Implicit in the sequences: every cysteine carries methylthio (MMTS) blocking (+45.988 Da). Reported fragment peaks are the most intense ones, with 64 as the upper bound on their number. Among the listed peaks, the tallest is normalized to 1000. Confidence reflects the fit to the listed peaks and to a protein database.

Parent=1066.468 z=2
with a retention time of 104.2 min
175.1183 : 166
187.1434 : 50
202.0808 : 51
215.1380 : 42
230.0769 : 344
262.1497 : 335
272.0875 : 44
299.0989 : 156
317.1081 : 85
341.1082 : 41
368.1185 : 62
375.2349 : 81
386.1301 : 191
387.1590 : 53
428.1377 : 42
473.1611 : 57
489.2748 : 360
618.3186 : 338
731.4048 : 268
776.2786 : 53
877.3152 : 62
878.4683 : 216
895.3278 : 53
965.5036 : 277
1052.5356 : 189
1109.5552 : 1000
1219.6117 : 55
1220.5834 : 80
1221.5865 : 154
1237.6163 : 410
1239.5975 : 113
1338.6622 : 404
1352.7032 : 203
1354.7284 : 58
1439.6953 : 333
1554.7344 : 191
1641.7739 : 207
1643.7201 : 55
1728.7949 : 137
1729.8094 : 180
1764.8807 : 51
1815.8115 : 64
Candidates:
1. NDSSSSDTTQGSSFLENISR	99%
PTMs: none
Intensity explained: 86%
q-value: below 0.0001
Source protein: Protein SAN1 (SAN1, P22470)
Measured neutral mass: 2130.921 Da
Residues whose order the peaks leave open: N1-D2
Assigned peaks: {"y1": 175.1183, "a2": 202.0808, "b2": 230.0769, "y2": 262.1497, "b3-H2O": 299.0989, "b3": 317.1081, "y3": 375.2349, "b4-H2O": 386.1301, "b5-H2O": 473.1611, "y4": 489.2748, "y5": 618.3186, "y6": 731.4048, "b9-H2O": 877.3152, "y7": 878.4683, "b9": 895.3278, "y8": 965.5036, "y9": 1052.5356, "y10": 1109.5552, "y11-H2O": 1219.6117, "y11-NH3": 1220.5834, "y11": 1237.6163, "y12": 1338.6622, "y13": 1439.6953, "y14": 1554.7344, "y15": 1641.7739, "y16": 1728.7949, "y16 M+1": 1729.8094, "y17": 1815.8115}

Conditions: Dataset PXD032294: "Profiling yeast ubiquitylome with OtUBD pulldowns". In terms of species, the sample is from Saccharomyces cerevisiae. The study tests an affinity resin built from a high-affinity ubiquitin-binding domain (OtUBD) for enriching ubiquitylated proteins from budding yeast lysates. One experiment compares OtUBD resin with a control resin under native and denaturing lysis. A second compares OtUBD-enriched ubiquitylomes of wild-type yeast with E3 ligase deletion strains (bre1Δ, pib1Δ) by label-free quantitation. Conditions of this sample: material: whole cell lysate, affinity pulldown eluate; medium: YPD; time: mid-exponential phase. The digest was prepared with trypsin. Acquired on Q Exactive.